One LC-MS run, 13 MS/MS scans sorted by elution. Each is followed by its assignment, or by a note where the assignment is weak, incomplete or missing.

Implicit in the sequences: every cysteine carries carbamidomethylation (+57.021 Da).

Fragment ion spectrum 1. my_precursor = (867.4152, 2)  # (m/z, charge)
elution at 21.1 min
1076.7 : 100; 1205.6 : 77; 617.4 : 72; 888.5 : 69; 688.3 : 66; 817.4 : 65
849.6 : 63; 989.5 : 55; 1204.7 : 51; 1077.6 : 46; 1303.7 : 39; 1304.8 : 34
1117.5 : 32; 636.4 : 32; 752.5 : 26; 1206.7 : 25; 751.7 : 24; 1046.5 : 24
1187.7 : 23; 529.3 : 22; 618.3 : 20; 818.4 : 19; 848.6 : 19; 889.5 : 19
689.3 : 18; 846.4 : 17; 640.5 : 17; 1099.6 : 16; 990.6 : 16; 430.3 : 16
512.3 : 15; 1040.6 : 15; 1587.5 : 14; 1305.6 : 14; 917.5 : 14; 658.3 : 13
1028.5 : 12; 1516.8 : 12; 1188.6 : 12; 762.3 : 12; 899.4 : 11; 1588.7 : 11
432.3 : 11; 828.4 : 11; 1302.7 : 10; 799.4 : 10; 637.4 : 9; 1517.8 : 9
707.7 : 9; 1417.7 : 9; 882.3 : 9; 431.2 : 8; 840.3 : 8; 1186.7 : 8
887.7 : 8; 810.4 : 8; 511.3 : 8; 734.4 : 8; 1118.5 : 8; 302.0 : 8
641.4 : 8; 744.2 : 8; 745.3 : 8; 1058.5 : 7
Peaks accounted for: 432.3 y4, 617.4 y6, 688.3 y7, 817.4 y8, 888.5 y9, 989.5 y10, 1076.7 y11, 1205.6 y12, 752.5 y15++, 302.0 b3, 430.3 b4, 529.3 b5, 658.3 b6, 846.4 b8, 917.5 b9, 1046.5 b10, 1117.5 b11, 1302.7 b13, 1417.7 b14, 1516.8 b15, 799.4 y8-H2O, 1058.5 y11-H2O, 511.3 b5-H2O, 512.3 b5-NH3, 640.5 b6-H2O, 828.4 b8-H2O, 899.4 b9-H2O, 1028.5 b10-H2O, 1099.6 b11-H2O, 618.3 y6 iso1, 689.3 y7 iso1, 818.4 y8 iso1, 889.5 y9 iso1, 990.6 y10 iso1, 1077.6 y11 iso1, 1118.5 b11 iso1, 1206.7 y12 iso1, 1517.8 b15 iso1
Top hit: TEAQVQ[+0.9840]STAEAGQDVAK (probable, 90%); alternatively TEAQ[+0.9840]VQSTAEAGQDVAK (outside chance, 5%)
Same sequence; the site is what is uncertain.
Molecular formula: C70H116N20O31
Error: +2.5 ppm
Explained intensity: 69%
Protein match: Dihydrolipoyllysine-residue acetyltransferase component of pyruvate dehydrogenase complex (pdhC, P21883)
Protein's organism: Bacillus subtilis

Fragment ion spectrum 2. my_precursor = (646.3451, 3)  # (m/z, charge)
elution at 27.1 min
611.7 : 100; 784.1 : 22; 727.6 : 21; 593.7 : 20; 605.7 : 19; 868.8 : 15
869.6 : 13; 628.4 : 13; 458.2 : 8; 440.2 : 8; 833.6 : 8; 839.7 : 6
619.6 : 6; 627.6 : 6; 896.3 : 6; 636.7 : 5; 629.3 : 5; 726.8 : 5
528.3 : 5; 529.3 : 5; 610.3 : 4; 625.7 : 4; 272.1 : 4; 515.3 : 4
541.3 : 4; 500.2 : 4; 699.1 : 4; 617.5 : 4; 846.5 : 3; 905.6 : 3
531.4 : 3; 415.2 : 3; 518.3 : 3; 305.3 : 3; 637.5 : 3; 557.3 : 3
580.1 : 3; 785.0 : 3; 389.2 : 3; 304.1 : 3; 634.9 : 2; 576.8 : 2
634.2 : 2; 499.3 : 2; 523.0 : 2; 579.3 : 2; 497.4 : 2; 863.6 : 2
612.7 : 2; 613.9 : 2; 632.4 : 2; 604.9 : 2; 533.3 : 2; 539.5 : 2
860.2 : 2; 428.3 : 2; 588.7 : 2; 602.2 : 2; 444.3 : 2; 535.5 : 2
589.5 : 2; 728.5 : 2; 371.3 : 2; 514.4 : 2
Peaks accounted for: 617.5 y12++, 727.6 y14++, 784.1 y15++, 833.6 y16++, 868.8 y17++, 272.1 b3, 371.3 b4
Top hit: TVAVIGYGSQGHAHALN[+0.9840]LK (uncertain, 50%); alternatively TVAVIGYGSQ[+0.9840]GHAHALNLK (uncertain, 40%)
Same sequence; the site is what is uncertain.
Protein match: Ketol-acid reductoisomerase (NADP(+)) (ilvC, P37253)
Protein's organism: Bacillus subtilis

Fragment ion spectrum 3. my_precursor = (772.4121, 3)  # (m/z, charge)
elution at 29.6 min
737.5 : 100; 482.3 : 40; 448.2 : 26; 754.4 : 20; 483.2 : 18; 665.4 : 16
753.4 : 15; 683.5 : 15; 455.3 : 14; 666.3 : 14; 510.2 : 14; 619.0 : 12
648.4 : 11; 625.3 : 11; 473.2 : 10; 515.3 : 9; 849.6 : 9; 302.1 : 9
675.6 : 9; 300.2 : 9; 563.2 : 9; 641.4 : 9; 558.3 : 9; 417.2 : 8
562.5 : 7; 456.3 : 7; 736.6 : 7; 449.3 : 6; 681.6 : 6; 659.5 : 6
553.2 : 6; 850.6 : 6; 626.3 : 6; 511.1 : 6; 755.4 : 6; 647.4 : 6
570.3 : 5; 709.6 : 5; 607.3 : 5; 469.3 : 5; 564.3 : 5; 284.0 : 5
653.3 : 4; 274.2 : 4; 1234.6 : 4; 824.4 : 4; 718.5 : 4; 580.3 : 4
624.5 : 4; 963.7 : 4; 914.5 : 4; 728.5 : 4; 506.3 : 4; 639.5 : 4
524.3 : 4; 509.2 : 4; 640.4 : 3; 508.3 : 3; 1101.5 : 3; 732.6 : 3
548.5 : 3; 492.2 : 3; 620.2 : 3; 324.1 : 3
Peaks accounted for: nothing assigned
Top hit: unidentified

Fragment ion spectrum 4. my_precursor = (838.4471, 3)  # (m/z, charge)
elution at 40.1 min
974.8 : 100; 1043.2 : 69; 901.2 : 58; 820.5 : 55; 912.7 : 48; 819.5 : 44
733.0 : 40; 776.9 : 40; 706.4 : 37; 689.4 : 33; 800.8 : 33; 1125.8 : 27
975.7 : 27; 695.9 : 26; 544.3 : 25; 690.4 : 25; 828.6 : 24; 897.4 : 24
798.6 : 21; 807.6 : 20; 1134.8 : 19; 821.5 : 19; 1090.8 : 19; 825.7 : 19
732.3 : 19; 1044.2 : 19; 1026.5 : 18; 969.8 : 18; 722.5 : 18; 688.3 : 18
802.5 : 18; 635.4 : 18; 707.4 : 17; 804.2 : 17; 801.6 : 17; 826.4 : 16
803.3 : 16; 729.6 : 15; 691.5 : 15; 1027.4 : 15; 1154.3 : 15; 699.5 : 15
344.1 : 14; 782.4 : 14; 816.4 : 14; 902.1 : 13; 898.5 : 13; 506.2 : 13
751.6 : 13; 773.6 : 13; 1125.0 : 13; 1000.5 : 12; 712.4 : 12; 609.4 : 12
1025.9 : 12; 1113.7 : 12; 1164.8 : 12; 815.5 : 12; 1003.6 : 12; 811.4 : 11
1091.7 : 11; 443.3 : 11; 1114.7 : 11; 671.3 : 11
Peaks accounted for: 689.4 y6, 751.6 y13++, 901.2 y16++, 974.8 y17++, 1043.2 y18++, 1164.8 y20++, 776.9 y20+++, 712.4 b6, 506.2 b9++, 798.6 b14++, 912.7 b16++, 969.8 b17++, 1090.8 b19++, 782.4 b7-NH3, 800.8 y14++ or y21+++
Top hit: LADQHFSLVINSRNLDNIESVK with an M+1 precursor (probable, 95%)
Molecular formula: C109H178N32O36
Explained intensity: 35%
Protein match: NADPH-dependent reductase BacG (bacG, P39644)
Protein's organism: Bacillus subtilis

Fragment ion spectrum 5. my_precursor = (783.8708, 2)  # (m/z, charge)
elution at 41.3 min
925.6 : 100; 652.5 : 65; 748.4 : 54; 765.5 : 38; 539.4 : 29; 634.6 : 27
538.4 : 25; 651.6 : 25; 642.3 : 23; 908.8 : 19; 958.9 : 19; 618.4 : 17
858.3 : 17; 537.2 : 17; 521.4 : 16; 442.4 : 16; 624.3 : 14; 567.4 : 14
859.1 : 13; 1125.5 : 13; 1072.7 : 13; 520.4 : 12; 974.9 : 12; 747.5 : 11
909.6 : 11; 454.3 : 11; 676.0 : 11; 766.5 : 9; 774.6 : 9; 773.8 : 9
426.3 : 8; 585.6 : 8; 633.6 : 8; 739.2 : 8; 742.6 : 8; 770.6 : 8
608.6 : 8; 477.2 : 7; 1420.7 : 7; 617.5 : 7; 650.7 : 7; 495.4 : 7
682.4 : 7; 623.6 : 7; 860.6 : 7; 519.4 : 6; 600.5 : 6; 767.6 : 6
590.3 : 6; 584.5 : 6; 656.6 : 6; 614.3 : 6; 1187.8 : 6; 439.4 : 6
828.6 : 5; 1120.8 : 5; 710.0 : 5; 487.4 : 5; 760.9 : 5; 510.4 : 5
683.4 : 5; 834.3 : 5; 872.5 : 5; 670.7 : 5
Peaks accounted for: 442.4 y4, 656.6 y6, 828.6 y8, 925.6 y9, 1072.7 y10, 537.2 y10++, 1187.8 y11, 676.0 y12++, 642.3 b5, 1125.5 b10, 1420.7 b13, 454.3 y9-H2O++, 585.6 y11-H2O++, 477.2 b4-H2O, 624.3 b5-H2O, 614.3 a5
Top hit: SEYDFPGDDVPVVK (secure, 99%)
Molecular formula: C71H103N15O25
Error: +1.3 ppm
Explained intensity: 30%
Protein match: Elongation factor Tu (tuf, P33166)
Protein's organism: Bacillus subtilis
Peptide ends: one end was not made by the enzyme

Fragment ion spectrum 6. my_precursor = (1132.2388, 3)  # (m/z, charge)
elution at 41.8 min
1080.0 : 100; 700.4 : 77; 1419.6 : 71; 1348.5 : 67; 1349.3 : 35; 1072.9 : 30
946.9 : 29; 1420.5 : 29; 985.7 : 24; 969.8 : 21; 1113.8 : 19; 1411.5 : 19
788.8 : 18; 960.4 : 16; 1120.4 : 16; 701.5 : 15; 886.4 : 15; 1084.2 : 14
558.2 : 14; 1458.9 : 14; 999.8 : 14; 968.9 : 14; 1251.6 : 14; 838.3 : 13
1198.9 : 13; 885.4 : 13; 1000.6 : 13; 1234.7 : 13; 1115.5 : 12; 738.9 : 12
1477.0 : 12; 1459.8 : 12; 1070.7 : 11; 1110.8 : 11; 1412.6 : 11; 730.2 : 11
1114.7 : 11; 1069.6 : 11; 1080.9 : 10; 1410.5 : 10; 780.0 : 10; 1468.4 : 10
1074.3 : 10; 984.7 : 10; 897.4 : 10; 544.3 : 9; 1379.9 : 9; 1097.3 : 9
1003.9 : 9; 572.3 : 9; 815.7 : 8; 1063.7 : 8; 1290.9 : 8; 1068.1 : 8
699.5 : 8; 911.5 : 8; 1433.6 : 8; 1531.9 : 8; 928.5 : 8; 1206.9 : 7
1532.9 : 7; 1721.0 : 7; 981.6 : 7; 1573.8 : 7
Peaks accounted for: 700.4 y6, 815.7 y7, 928.5 y8, 999.8 y9, 1458.9 y13, 1573.8 y14, 1721.0 y15, 1072.9 y20++, 1419.6 y26++, 946.9 y26+++, 1080.0 y30+++, 558.2 b6, 985.7 b10, 1251.6 b12, 738.9 b15++, 788.8 b16++, 838.3 b17++, 968.9 b19++, 1198.9 b23++, 1290.9 b25++, 1348.5 b26++, 1433.6 b28++, 981.6 y9-H2O, 1110.8 y10-H2O, 1410.5 y26-H2O++, 1531.9 y28-H2O++, 730.2 y13++ or b15-H2O++, 960.4 y17++ or b19-H2O++, 1477.0 y27++ or b15, 701.5 y6 iso1, 1459.8 y13 iso1
Top hit: TGGVQN[+0.9840]GITRHEGPAVVFDSQDEALDGIINRK (favoured, 75%); alternatively TGGVQ[+0.9840]NGITRHEGPAVVFDSQDEALDGIINRK (outside chance, 5%)
Same sequence; the site is what is uncertain.

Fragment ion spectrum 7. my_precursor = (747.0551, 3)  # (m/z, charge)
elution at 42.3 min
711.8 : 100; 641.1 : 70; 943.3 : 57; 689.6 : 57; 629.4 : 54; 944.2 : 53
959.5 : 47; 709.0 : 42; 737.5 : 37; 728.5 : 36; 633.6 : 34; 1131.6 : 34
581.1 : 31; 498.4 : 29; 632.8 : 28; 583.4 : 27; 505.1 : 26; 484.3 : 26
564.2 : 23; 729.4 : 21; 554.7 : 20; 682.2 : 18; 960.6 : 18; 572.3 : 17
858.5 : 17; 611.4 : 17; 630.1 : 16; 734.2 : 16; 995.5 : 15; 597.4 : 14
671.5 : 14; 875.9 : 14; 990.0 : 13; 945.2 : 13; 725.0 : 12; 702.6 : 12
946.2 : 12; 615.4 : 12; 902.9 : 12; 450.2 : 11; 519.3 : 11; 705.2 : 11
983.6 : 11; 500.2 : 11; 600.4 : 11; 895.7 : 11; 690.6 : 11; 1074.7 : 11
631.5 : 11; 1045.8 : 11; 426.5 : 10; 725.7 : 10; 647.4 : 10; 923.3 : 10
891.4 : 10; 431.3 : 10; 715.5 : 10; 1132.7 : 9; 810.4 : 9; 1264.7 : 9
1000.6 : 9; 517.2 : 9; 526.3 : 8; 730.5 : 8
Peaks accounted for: 631.5 y7, 959.5 y11, 1074.7 y12, 1131.6 y13, 709.0 y21+++, 611.4 b5, 858.5 b7, 995.5 b8, 641.1 b11++, 705.2 b13++, 875.9 b17++, 990.0 b19++, 498.4 b4 or b8++, 583.4 b10++ or a5, 960.6 y11 iso1, 1132.7 y13 iso1
Top hit: DLRLISCHLGN[+0.9840]GASIAAVEGGK (probable, 95%)
Molecular formula: C94H159N29O32S
Error: +0.4 ppm
Explained intensity: 28%
Protein match: Acetate kinase (ackA, P37877)
Protein's organism: Bacillus subtilis

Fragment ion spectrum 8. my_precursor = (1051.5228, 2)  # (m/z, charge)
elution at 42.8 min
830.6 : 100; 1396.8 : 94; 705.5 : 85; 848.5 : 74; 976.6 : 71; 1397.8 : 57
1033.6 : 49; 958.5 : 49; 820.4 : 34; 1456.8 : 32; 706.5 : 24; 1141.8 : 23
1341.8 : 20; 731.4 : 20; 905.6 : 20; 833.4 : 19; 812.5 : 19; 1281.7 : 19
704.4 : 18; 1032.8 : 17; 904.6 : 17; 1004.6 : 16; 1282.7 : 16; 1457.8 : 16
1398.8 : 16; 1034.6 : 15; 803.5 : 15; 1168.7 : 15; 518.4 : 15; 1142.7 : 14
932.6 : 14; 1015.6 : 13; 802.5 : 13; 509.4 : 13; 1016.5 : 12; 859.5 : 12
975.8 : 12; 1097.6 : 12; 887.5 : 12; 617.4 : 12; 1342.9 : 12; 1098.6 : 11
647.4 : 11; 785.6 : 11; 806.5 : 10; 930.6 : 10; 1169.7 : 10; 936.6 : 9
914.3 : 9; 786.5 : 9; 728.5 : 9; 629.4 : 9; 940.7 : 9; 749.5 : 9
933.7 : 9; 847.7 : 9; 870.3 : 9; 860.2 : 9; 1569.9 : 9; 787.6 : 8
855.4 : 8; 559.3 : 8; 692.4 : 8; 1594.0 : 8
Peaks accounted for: 509.4 y4, 705.5 y6, 820.4 y7, 1004.6 y9, 1141.8 y10, 1341.8 y12, 1456.8 y13, 1569.9 y14, 785.6 y14++, 1097.6 b11, 1168.7 b12, 1281.7 b13, 1396.8 b14, 802.5 y7-H2O, 617.4 a7, 803.5 a9 or y7-NH3, 706.5 y6 iso1, 1098.6 b11 iso1, 1142.7 y10 iso1, 1169.7 b12 iso1, 1282.7 b13 iso1, 1342.9 y12 iso1, 1397.8 b14 iso1, 1457.8 y13 iso1
Top hit: GGQAAFIDAEHALDPVYAQK with an M+1 precursor (secure, 98%)
Molecular formula: C94H141N25O30
Explained intensity: 43%
Protein match: Protein RecA (recA, P16971)
Protein's organism: Bacillus subtilis

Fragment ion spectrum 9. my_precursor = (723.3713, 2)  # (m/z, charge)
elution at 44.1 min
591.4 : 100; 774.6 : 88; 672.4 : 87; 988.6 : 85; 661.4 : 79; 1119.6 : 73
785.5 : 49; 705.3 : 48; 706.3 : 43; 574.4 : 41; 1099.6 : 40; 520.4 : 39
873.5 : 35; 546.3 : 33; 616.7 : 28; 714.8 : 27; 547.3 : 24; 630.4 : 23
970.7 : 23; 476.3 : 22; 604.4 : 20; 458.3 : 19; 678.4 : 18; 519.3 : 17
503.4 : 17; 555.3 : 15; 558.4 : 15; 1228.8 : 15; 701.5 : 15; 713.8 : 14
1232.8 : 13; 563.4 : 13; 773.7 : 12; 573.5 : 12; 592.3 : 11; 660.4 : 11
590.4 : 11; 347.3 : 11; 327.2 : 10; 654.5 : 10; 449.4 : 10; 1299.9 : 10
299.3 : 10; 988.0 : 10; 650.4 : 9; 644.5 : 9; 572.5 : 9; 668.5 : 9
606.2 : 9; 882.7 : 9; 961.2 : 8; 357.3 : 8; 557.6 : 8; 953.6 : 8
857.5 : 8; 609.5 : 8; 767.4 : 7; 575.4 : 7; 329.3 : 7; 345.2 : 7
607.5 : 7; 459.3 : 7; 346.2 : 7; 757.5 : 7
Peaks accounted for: 347.3 y3, 476.3 y4, 547.3 y5, 661.4 y6, 774.6 y7, 873.5 y8, 988.6 y9, 1119.6 y10, 1232.8 y11, 327.2 b4, 458.3 b5, 573.5 b6, 672.4 b7, 785.5 b8, 970.7 b10, 1099.6 b11, 1228.8 b12, 329.3 y3-H2O, 555.3 b6-H2O, 654.5 b7-H2O, 767.4 b8-H2O, 953.6 b10-NH3, 299.3 a4, 644.5 a7 or y6-NH3
Top hit: GGVIMDVINAEQ[+0.9840]AK (secure, 98%)
Molecular formula: C61H104N16O22S
Error: +3.4 ppm
Explained intensity: 51%
Protein match: Pyridoxal 5'-phosphate synthase subunit PdxS (pdxS, P37527)
Protein's organism: Bacillus subtilis

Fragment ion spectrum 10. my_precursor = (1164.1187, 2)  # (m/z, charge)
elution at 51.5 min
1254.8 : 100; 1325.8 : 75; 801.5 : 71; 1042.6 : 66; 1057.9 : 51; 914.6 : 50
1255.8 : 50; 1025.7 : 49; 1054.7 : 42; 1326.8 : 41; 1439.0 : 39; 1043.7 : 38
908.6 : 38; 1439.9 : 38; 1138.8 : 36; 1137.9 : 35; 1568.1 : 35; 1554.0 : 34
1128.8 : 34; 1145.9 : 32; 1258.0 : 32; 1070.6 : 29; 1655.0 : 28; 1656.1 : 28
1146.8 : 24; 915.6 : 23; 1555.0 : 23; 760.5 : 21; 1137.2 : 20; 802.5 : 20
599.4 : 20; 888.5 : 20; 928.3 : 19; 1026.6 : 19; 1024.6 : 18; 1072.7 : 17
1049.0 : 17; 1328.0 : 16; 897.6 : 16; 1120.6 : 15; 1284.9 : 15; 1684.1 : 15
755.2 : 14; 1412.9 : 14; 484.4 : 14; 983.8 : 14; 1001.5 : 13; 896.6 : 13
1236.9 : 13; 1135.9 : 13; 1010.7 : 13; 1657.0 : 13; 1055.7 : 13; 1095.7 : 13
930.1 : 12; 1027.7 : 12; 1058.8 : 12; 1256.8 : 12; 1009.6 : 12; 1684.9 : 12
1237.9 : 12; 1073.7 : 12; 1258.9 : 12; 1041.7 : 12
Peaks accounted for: 484.4 y4, 599.4 y5, 801.5 y7, 914.6 y8, 1042.6 y9, 1254.8 y11, 1325.8 y12, 1439.0 y13, 1554.0 y14, 1655.0 y15, 928.3 y17++, 1057.9 y20++, 888.5 b9, 1072.7 b11, 1284.9 b13, 1412.9 b14, 896.6 y8-H2O, 897.6 y8-NH3, 1024.6 y9-H2O, 1054.7 b11-H2O, 802.5 y7 iso1, 915.6 y8 iso1, 1043.7 y9 iso1, 1055.7 b11-H2O iso1, 1073.7 b11 iso1, 1255.8 y11 iso1, 1326.8 y12 iso1, 1439.9 y13 iso1, 1555.0 y14 iso1, 1656.1 y15 iso1
Top hit: LVGSDSLTDLAVLQISDDHVTK with an M+1 precursor (secure, 99%)
Molecular formula: C100H168N26O37
Explained intensity: 60%
Protein match: Serine protease Do-like HtrA (htrA, O34358)
Protein's organism: Bacillus subtilis

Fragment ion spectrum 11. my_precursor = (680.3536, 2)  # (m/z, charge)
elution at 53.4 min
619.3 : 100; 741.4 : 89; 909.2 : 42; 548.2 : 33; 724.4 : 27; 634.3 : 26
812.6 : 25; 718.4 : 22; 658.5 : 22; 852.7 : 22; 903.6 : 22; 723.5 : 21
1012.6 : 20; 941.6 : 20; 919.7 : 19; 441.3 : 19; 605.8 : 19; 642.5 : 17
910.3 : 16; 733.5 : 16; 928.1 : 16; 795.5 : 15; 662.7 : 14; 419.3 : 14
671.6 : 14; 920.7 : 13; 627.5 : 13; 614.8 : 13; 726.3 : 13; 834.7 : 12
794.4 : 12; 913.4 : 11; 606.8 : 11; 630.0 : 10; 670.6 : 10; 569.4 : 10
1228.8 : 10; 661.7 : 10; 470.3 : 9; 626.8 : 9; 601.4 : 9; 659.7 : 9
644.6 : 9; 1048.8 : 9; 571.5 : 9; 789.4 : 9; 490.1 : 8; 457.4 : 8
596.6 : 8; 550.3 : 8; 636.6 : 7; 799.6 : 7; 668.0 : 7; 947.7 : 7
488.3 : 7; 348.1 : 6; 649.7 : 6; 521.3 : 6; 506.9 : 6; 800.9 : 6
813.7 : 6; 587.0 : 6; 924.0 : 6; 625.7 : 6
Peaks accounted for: 348.1 y3, 419.3 y4, 548.2 y5, 619.3 y6, 718.4 y7, 789.4 y8, 903.6 y9, 457.4 b4, 571.5 b5, 642.5 b6, 741.4 b7, 812.6 b8, 941.6 b9, 1012.6 b10, 1228.8 b12, 601.4 y6-H2O, 723.5 b7-H2O, 724.4 b7-NH3, 794.4 b8-H2O, 795.5 b8-NH3, 671.6 precursor-H2O++, 813.7 b8 iso1
Top hit: TELINAVAEASEL (secure, 99%)
Molecular formula: C58H98N14O23
Error: -0.2 ppm
Explained intensity: 50%
Protein match: DNA-binding protein HU 1 (hbs, P08821)
Protein's organism: Bacillus subtilis
Peptide ends: one end was not made by the enzyme

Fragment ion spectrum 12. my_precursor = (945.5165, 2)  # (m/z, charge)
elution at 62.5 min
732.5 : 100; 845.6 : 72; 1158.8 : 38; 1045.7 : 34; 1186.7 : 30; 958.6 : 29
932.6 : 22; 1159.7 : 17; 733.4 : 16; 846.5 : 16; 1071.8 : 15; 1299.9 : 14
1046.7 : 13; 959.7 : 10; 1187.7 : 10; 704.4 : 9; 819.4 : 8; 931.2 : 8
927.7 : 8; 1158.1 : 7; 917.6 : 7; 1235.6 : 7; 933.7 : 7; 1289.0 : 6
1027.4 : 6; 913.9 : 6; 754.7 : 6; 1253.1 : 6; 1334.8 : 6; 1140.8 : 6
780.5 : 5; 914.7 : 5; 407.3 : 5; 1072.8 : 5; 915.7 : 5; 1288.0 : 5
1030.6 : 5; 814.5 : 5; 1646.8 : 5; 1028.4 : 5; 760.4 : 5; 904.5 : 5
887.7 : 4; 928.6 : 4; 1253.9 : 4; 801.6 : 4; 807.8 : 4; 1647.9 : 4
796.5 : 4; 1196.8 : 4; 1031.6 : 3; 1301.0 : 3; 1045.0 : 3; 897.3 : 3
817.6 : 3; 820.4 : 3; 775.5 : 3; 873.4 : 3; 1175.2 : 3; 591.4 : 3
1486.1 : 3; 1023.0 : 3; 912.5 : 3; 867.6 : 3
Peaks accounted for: 407.3 y3, 732.5 y6, 845.6 y7, 958.6 y8, 1071.8 y9, 1186.7 y10, 1299.9 y11, 591.4 b5, 704.4 b6, 819.4 b7, 932.6 b8, 1045.7 b9, 1158.8 b10, 1646.8 b14, 1140.8 b10-H2O, 733.4 y6 iso1, 820.4 b7 iso1, 846.5 y7 iso1, 933.7 b8 iso1, 959.7 y8 iso1, 1046.7 b9 iso1, 1072.8 y9 iso1, 1159.7 b10 iso1, 1187.7 y10 iso1, 1301.0 y11 iso1, 1647.9 b14 iso1
Top hit: LYQDALDILLPVEYPK (secure, 99%)
Molecular formula: C90H140N18O26
Error: -0.1 ppm
Explained intensity: 73%
Protein match: Trigger factor (tig, P80698)
Protein's organism: Bacillus subtilis
Peptide ends: one end was not made by the enzyme

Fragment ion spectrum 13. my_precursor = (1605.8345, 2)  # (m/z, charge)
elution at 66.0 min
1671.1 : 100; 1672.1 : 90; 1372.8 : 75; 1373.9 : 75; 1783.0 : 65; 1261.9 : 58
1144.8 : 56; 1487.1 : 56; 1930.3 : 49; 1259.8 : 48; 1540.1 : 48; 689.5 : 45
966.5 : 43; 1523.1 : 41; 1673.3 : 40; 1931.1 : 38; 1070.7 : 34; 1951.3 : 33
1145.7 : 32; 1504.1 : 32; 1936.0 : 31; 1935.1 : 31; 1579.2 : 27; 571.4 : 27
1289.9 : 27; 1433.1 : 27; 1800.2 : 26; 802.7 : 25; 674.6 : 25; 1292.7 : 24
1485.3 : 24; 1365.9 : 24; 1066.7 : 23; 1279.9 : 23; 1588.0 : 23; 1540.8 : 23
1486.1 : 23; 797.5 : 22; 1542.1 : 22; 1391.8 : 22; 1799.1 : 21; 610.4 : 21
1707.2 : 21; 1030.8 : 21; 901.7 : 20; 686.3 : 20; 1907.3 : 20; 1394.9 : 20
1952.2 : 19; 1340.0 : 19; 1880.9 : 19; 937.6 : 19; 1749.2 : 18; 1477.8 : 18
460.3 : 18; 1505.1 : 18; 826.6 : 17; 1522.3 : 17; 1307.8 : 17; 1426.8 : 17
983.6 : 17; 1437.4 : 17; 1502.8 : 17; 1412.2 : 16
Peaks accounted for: 460.3 y4, 689.5 y6, 802.7 y7, 901.7 y8, 1030.8 y9, 1144.8 y10, 1259.8 y11, 1372.8 y12, 1671.1 y15, 1799.1 y16, 1930.3 y17, 797.5 b8, 983.6 b9, 1070.7 b10, 1540.1 b14, 1951.3 b18, 571.4 y5-NH3, 966.5 b9-NH3, 1394.9 b13-NH3, 1707.2 b16-H2O, 1145.7 y10 iso1, 1373.9 y12 iso1, 1672.1 y15 iso1, 1800.2 y16 iso1, 1931.1 y17 iso1, 1952.2 b18 iso1
Top hit: GQGIQLEAWSPLMQGQLLDNEVLTQIAEK with an M+1 precursor (favoured, 70%); alternatively GQGIQLEAWSPLMQ[+0.9840]GQLLDNEVLTQIAEK (outside chance, 15%); alternatively GQGIQLEAWSPLMQGQ[+0.9840]LLDNEVLTQIAEK (outside chance, 15%)
The extra dalton could be deamidation or an isotope peak.
Protein match: Glyoxal reductase (yvgN, O32210)
Protein's organism: Bacillus subtilis

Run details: The sample originates from Bacillus subtilis subsp. subtilis str. 168. Sample details: strain: 168 trp+; material: cells (intracellular proteins); extract: Lys-C digest; method: LTQ Orbitrap Elite, CID. Spectra were acquired by CID fragmentation. Expect fragment mass errors of up to 0.5 m/z.